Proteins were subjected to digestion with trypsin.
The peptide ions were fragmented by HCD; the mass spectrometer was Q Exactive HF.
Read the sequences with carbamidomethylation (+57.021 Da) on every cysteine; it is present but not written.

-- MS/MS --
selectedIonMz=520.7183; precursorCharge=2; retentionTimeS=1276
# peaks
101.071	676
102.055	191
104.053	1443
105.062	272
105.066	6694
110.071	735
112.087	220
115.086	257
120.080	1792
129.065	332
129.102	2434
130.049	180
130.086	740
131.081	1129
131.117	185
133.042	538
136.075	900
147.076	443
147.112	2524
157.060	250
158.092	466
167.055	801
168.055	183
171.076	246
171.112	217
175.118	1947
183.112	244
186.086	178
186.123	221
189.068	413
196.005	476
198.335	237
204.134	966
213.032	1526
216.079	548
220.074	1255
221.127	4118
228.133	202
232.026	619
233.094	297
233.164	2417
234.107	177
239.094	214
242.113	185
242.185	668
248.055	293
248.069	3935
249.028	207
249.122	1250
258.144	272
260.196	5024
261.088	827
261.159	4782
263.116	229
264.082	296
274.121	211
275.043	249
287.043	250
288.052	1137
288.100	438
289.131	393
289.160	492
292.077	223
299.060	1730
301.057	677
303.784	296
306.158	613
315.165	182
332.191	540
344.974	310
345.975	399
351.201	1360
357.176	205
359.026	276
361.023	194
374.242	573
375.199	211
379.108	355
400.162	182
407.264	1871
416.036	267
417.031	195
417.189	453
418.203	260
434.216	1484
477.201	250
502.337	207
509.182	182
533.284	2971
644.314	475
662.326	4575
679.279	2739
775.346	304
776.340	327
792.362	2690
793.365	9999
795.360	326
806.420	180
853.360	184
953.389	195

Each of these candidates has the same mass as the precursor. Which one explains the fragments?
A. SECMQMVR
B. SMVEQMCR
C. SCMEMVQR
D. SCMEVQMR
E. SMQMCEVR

Best fit: D

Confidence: 0.99
Peak annotations: 793.365 y_6, 662.326 y_5, 248.069 b_2, 533.284 y_4, 175.118 y_1, 434.216 y_3, 104.053 immonium M, 220.074 a_2, 101.071 immonium Q, 306.158 y_2, 133.042 immonium C(cam), 644.314 y_5-H2O, 158.092 y_1-NH3, 417.189 y_3-NH3, 289.131 y_2-NH3, 379.108 b_3, 776.340 y_6-NH3, 477.201 y_7^2, 112.087 immonium R-NH3, 357.176 int EVQ, 953.389 y_7, 102.055 immonium E